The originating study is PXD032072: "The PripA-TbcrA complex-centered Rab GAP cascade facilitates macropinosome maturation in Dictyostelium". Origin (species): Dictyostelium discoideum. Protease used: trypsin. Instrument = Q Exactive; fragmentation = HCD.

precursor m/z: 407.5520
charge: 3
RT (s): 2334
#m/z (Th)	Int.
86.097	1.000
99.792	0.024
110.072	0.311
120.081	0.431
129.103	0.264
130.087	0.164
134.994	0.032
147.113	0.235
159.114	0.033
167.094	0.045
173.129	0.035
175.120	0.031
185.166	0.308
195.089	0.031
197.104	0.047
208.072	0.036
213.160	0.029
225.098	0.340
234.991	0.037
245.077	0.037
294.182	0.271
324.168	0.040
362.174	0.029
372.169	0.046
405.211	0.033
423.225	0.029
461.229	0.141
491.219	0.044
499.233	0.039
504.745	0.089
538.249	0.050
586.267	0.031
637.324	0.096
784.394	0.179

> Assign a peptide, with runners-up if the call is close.
1) LVSHFVDEFK | 99%

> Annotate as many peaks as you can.
147.113 [y1], 294.182 [y2], 423.225 [y3], 538.249 [y4], 637.324 [y5], 784.394 [y6], 461.229 [y7 2+], 504.745 [y8 2+], 213.160 [b2], 129.103 [y1-H2O], 130.087 [y1-NH3], 405.211 [y3-H2O], 185.166 [a2], 197.104 [internal-SH-CO], 225.098 [internal-SH], 245.077 [internal-DE], 324.168 [internal-VSH], 362.174 [internal-FVD], 372.169 [internal-SHF], 491.219 [internal-FVDE], 499.233 [internal-HFVD], 86.097 [immonium L/I], 110.072 [immonium H], 120.081 [immonium F]

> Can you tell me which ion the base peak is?
The peak at m/z 86.097 is the ion immonium L/I, which here means the immonium ion of leucine or isoleucine.

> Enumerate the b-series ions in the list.
b2.

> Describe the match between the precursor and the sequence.
With a calculated m/z of 407.5485, the error comes to +8.5 ppm.